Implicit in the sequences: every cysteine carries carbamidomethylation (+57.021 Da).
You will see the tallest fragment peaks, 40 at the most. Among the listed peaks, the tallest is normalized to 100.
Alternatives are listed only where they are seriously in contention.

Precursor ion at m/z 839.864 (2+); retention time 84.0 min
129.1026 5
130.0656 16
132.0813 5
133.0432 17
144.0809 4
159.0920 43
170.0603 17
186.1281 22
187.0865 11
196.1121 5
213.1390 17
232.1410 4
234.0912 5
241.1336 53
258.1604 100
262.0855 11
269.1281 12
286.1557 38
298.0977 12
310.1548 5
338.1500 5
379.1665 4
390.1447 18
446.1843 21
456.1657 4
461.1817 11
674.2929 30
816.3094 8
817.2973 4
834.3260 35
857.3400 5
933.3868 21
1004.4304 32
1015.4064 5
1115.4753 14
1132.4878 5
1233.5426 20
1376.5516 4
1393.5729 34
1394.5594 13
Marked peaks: imm C(cam) 133.0432, imm W 159.0920, int CT-CO 234.0912, a2 258.1604, int CT 262.0855, b2 286.1557, int CH 298.0977, y3 379.1665, int CTQ 390.1447, b3 446.1843, int CHGT 456.1657, int CTQA 461.1817, y6 674.2929, y7-H2O 816.3094, y7 834.3260, y8 933.3868, y9 1004.4304, y10-NH3 1115.4753, y10 1132.4878, y11 1233.5426, y12-NH3 1376.5516, y12 1393.5729
Best hit: WVCTQAVCHGTCSI
Confidence in the match: 0.99
Formula: C69H107N21O22S3 | Share of listed intensity explained: 70% | Source protein: Mucin-2 (MUC2, Q02817) | Residues: 849-862 | Taxon: Homo sapiens

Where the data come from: The sample under study is from Homo sapiens. Conditions of this sample: material: colon mucosa biopsy (sigmoid); clinical group: ulcerative colitis (non-inflamed tissue); method: nanoLC C18, Q Exactive Plus, positive DDA, label-free. Precursor fragmentation: HCD.